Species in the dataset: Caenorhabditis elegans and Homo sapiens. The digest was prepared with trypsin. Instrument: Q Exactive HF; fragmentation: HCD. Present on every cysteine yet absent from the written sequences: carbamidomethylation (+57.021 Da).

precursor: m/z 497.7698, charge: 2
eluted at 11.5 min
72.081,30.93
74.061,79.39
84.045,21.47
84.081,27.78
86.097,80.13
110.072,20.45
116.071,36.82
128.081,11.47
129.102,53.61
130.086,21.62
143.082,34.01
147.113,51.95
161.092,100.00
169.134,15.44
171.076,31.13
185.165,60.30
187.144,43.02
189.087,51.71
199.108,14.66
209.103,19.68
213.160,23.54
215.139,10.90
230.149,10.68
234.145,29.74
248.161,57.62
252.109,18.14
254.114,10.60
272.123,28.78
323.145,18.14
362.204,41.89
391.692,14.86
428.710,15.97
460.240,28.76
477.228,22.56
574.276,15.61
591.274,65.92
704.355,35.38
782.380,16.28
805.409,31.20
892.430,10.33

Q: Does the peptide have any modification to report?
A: No, there is none to report.

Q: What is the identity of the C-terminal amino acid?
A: K, that is, lysine.

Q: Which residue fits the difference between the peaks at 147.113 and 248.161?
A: Here the gap is 101.048, a match for threonine (T) with its residue mass of 101.048.

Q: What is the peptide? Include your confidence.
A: VIAHNPDTK - 0.99

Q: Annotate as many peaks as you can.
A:
147.113 y_1
248.161 y_2
460.240 y_4
782.380 y_7
391.692 y_7^2
213.160 b_2
129.102 y_1-H2O
130.086 y_1-NH3
230.149 y_2-H2O
185.165 a_2
323.145 internal AHN
72.081 Imm-V
74.061 Imm-T
84.081 Imm-K-NH3
86.097 Imm-L/I
110.072 Imm-H

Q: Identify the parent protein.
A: Large ribosomal subunit protein uL2 (rpl-8, Q9XVF7, Caenorhabditis elegans), residues 136 to 144.

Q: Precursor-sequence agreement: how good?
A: The deviation from the calculated m/z of 497.7694 is +0.7 ppm.